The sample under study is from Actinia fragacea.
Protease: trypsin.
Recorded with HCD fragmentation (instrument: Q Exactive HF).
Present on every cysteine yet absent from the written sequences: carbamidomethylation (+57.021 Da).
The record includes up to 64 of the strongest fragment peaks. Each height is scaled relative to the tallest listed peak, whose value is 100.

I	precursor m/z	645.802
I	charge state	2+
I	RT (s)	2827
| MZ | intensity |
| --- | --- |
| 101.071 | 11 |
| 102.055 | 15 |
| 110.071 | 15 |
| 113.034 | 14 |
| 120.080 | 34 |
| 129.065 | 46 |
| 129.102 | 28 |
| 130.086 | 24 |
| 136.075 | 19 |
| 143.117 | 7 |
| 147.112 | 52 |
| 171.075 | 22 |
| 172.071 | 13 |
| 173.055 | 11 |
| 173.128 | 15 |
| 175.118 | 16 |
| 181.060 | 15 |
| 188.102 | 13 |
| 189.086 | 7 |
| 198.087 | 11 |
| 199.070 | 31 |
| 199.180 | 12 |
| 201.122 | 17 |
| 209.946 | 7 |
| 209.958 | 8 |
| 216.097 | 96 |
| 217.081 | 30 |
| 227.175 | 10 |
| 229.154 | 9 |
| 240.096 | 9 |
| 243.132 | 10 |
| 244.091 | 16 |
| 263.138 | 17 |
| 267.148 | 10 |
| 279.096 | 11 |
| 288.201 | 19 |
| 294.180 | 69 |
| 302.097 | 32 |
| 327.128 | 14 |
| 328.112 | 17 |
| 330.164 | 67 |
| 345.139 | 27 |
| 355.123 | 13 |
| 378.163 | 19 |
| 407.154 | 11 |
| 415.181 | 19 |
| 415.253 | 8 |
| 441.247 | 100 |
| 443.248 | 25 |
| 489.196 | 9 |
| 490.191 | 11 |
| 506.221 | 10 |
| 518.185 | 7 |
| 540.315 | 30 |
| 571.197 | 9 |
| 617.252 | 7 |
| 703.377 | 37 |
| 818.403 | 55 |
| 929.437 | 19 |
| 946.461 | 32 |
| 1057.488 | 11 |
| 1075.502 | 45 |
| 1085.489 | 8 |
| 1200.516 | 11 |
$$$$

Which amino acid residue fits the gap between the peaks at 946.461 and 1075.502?
A residue mass of 129.043, that of glutamate (E), matches the observed gap of 129.041.

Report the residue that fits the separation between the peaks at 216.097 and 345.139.
The two peaks differ by 129.042; this matches glutamate (E), residue mass 129.043.

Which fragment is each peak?
m/z 147.112: y1
m/z 294.180: y2
m/z 441.247: y3
m/z 540.315: y4
m/z 703.377: y5
m/z 818.403: y6
m/z 946.461: y7
m/z 1075.502: y8
m/z 216.097: b2
m/z 345.139: b3
m/z 129.102: y1-18
m/z 130.086: y1-17
m/z 929.437: y7-17
m/z 1057.488: y8-18
m/z 198.087: b2-18
m/z 199.070: b2-17
m/z 327.128: b3-18
m/z 328.112: b3-17
m/z 571.197: b5-17
m/z 188.102: a2
m/z 244.091: NE internal
m/z 263.138: YV internal
m/z 279.096: DY internal
m/z 378.163: DYV internal
m/z 407.154: QDY internal
m/z 506.221: QDYV internal
m/z 101.071: Q immonium
m/z 102.055: E immonium
m/z 120.080: F immonium
m/z 136.075: Y immonium

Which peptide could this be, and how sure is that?
TNEQDYVFFK (confidence 99%)